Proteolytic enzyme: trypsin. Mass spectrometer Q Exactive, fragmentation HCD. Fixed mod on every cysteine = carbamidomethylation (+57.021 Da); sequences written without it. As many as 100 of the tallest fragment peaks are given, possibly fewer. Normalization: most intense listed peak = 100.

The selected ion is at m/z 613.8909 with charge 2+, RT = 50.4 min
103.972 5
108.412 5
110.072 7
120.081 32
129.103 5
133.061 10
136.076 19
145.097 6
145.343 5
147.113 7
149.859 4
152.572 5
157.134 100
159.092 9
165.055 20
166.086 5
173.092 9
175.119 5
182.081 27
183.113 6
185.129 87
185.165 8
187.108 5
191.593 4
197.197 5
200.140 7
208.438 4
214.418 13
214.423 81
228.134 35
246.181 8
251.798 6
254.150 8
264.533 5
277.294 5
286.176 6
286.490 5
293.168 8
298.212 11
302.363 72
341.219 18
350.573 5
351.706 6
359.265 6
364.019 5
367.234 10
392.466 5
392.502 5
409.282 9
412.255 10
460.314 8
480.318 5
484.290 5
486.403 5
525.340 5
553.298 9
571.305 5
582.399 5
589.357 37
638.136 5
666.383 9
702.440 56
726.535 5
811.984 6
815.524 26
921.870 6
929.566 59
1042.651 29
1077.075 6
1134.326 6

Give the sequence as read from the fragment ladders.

The neutral mass of the precursor (m/z 613.8909, 2+) is 1225.767 Da.

y ions read from the C-terminal end; the starting point is water plus a proton (19.018):
y1 147.113: +128.095 = K
y2 246.181: +99.068 = V
y3 359.265: +113.084 = L/I
y4 460.314: +101.049 = T
y5 589.357: +129.043 = E
y6 702.440: +113.083 = L/I
y7 815.524: +113.084 = L/I
y8 929.566: +114.042 = N
y9 1042.651: +113.085 = L/I
What is left from the last y ion to MH+: 184.12 = a gap, perhaps A + L/I

b ladder as read from the N-terminus, with a proton (1.007) as the base:
b2 185.129: +184.122 = a gap, perhaps A + L/I
b3 298.212: +113.083 = L/I
b4 412.255: +114.043 = N
b5 525.340: +113.085 = L/I

Sequence with mass gaps: [184.122]LNLLETLVK. L stands for leucine or isoleucine, which have the same mass.

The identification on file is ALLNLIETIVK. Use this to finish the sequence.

184.122 = AL (calculated 184.121)
Calculated mass 1225.765 Da; observed 1225.767 Da.

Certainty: 99%
Fragment matches:
  129.10 y1-18
  147.11 y1
  157.13 a2
  185.13 b2
  200.14 internal-LN-28
  228.13 internal-LN
  246.18 y2
  286.18 y5-18^2
  298.21 b3
  341.22 internal-LLN
  359.27 y3
  412.26 b4
  460.31 y4
  525.34 b5
  589.36 y5
  702.44 y6
  815.52 y7
  929.57 y8
  1042.65 y9